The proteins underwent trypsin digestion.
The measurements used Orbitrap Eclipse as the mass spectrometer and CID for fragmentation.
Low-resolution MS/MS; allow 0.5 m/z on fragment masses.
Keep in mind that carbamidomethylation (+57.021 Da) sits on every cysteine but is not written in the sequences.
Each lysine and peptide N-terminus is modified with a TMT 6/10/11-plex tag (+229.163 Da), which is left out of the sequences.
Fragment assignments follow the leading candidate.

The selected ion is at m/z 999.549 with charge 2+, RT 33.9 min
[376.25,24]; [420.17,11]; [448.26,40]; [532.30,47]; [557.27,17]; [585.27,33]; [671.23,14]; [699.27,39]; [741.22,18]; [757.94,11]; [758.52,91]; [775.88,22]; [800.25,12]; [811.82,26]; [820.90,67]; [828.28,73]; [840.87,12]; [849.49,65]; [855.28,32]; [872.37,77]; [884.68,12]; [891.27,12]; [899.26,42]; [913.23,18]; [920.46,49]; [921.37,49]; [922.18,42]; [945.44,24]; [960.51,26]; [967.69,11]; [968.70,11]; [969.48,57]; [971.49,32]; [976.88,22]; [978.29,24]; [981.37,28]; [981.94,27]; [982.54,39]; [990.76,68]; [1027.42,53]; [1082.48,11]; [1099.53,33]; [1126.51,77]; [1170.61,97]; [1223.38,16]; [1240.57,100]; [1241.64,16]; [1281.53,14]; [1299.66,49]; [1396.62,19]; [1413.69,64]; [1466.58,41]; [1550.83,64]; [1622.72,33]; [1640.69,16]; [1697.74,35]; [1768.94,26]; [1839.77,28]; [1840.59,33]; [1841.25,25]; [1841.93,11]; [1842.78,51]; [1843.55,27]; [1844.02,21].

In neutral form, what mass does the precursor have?
Applying (m/z − 1.00728) × 2 yields 1997.083 Da.

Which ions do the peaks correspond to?
376.25: y1+; 532.30: y2+; 758.52: y4+; 872.37: y5+; 971.49: y6+; 1099.53: y7+; 1170.61: y8+; 1299.66: y9+; 1413.69: y10+; 1550.83: y11+; 775.88: y11++; 1697.74: y12+; 849.49: y12++; 448.26: b2+; 585.27: b3+; 699.27: b4+; 828.28: b5+; 899.26: b6+; 1027.42: b7+; 1126.51: b8+; 1240.57: b9+; 1466.58: b11+; 1622.72: b12+; 811.82: b12++; 1082.48: y7-NH3+; 1396.62: y10-NH3+; 420.17: a2+; 557.27: a3+; 671.23: a4+; 800.25: a5+; 990.76: precursor-H2O++; 1241.64: b9+ isotope

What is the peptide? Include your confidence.
* AFHNEAQVNPERK (confidence 99%)

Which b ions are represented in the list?
b2, b3, b4, b5, b6, b7, b8, b9, b11 and b12.

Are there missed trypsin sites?
1 left uncut: after R12.

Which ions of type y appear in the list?
y1, y2, y4, y5, y6, y7, y8, y9, y10, y11 and y12.

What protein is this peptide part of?
T-complex protein 1 subunit alpha (Tcp1, P11983), residues 469 to 481.